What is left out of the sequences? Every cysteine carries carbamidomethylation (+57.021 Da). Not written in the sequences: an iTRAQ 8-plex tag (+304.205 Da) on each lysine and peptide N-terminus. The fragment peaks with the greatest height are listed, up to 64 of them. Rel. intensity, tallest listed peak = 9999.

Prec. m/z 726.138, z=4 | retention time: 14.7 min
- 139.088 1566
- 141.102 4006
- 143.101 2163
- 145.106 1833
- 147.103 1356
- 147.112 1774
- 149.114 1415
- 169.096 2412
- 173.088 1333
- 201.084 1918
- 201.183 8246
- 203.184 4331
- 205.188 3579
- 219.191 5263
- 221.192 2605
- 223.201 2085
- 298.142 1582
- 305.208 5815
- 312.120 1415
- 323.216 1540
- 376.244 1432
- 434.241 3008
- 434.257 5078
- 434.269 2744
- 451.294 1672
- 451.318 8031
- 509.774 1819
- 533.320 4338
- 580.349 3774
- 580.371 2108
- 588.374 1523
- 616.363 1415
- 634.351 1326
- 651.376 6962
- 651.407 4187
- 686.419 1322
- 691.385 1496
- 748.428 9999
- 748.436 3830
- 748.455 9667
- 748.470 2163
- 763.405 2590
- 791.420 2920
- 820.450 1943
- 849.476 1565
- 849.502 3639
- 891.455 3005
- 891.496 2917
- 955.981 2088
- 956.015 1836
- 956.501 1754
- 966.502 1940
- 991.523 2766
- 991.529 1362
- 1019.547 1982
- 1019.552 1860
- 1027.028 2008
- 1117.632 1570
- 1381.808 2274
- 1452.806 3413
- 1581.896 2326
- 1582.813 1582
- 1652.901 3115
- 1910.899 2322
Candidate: EVTEEGKAEAEEAATPAEK 0.99
Mods: only the fixed ones | Molecular formula: C103[13C]21H205N30[15N]3O45 | Theoretical neutral mass: 2900.5383 Da | Explained intensity: 33% | Bond coverage: 15 of 18 | Precursor neutral mass: 2900.523 Da | Residues whose order the peaks leave open: T3-E4, E5-K7
Peak annotations: 748.455 y4, 451.318 y1, 434.257 b1, 533.320 b2, 651.407 y3, 849.502 y5, 1452.806 b8, 1652.901 b10, 891.455 b11^2, 791.420 b9^2, 991.523 b13^2, 763.405 b4, 580.371 y2, 955.981 b12^2, 1027.028 b14^2, 691.385 b7^2, 616.363 b3-H2O

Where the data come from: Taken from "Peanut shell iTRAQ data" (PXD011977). The sample material stems from Arachis hypogaea. enzyme=trypsin. Run on TripleTOF 5600.